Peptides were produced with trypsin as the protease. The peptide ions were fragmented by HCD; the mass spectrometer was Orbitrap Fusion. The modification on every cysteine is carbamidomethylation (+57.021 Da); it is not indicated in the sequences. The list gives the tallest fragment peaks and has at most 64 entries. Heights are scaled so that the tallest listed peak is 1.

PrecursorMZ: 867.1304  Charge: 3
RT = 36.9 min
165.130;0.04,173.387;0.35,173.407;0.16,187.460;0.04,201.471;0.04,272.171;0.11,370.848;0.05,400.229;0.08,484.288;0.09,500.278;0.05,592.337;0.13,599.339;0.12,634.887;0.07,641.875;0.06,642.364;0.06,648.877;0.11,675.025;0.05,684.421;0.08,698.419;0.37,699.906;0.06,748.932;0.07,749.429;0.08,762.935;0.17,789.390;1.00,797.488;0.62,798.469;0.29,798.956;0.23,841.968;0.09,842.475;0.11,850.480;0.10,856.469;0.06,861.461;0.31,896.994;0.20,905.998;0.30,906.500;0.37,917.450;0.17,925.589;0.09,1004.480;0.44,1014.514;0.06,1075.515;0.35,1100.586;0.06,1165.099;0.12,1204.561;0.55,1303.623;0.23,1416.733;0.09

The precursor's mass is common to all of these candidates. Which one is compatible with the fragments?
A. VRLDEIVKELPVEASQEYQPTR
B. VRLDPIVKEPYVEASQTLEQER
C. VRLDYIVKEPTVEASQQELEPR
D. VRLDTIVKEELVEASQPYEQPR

Candidate D. In terms of matched b and y ions, the counts are 1 for A, 1 for B, 2 for C and 18 for D.

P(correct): 99%
Peak annotations: 272.171 (y2+); 400.229 (y3+); 484.288 (b4+); 592.337 (b10++); 648.877 (b11++); 698.419 (b6+); 762.935 (b13++); 789.390 (y6+); 797.488 (b7+); 841.968 (b15++); 842.475 (b15++ isotope); 861.461 (p-NH3+++); 896.994 (b16-H2O++); 905.998 (b16++); 906.500 (b16++ isotope); 917.450 (y7+); 925.589 (b8+); 1004.480 (y8+); 1075.515 (y9+); 1100.586 (b19++); 1204.561 (y10+); 1303.623 (y11+)